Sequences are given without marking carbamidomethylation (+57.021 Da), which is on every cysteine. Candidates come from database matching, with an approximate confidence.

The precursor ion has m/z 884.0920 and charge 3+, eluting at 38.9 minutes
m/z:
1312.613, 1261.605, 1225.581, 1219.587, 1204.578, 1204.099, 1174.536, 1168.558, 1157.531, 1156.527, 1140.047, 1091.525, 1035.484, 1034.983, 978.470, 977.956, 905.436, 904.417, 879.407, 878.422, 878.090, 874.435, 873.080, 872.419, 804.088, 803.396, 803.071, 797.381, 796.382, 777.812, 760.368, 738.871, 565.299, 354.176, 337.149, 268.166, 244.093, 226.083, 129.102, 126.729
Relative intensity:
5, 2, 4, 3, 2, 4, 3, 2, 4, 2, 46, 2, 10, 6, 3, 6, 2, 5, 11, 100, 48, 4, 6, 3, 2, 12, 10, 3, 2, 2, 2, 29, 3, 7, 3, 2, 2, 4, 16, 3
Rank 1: QDKPINFSEDTRPSPCYQLAQR
Assignment confidence: very high, 99%
Formula: C113H176N34O38S | Monoisotopic mass: 2649.2605 Da | Error: -2.4 ppm | Intensity explained: 74% | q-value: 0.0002 | Measured neutral mass: 2649.254 Da | Order not shown by the fragments: S8-E9, T11-R12, P13-R22
Ion assignments:
226.083,b2-H2O
244.093,b2
354.176,b3-H2O
565.299,b5-NH3
738.871,y12^2+
760.368,y19^3+
796.382,y13^2+
878.090,prec-H2O^3+
878.422,prec-NH3^3+
904.417,y15^2+
977.956,y16^2+
1034.983,y17^2+
1035.484,y17^2+ isotope
1091.525,y18^2+
1140.047,y19^2+
1156.527,b10-H2O
1174.536,b10
1204.099,y20^2+
1219.587,y10
1261.605,y21^2+

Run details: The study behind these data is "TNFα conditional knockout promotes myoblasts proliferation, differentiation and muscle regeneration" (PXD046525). Species sampled: Mus musculus. Recorded for this sample: material: primary myoblasts; genotype: floxed control (Tnf flox); time: 2 days differentiation; extract: cytoplasmic protein fraction. The protein sample was treated with trypsin for digestion. Instrument: Orbitrap Exploris 480, HCD.